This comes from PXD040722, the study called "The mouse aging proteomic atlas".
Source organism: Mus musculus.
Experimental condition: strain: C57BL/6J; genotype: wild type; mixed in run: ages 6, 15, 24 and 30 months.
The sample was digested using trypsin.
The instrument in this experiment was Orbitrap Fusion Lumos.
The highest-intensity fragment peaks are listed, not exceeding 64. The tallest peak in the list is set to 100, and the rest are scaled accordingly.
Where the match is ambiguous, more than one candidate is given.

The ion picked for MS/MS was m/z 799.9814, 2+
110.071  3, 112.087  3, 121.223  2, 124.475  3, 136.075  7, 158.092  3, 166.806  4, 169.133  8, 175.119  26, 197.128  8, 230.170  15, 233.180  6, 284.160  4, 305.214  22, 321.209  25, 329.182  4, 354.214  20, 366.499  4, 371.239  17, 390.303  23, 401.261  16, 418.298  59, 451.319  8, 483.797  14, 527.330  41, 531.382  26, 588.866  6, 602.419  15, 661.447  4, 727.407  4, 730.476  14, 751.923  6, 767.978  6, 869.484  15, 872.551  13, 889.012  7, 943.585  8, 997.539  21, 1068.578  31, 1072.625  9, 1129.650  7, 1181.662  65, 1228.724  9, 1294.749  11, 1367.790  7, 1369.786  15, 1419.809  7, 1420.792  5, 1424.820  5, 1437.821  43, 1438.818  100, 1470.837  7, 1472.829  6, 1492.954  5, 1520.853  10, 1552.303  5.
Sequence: [TMTpro]-ILAQAAAEGVPVR (prob. 99%)
Modified residues: a TMTpro tag on the N-terminus; Error: +0.4 ppm; Intensity explained: 56%; Backbone bonds with an ion: 10 of 12; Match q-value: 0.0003; Source protein: Protein YIF1B (Yif1b, Q9CX30)
Ion assignments: 112.09: imm. R-NH3, 158.09: y1-NH3, 169.13: internal-VP-CO, 175.12: y1, 197.13: internal-VP, 305.21: intact tag, 354.21: y3-NH3, 371.24: y3, 390.30: a1, 418.30: b1, 527.33: y5, 531.38: b2, 602.42: b3, 727.41: y7, 730.48: b4, 869.48: y9, 872.55: b6, 943.59: b7, 997.54: y10, 1068.58: y11, 1072.63: b8, 1129.65: b9, 1181.66: y12, 1228.72: b10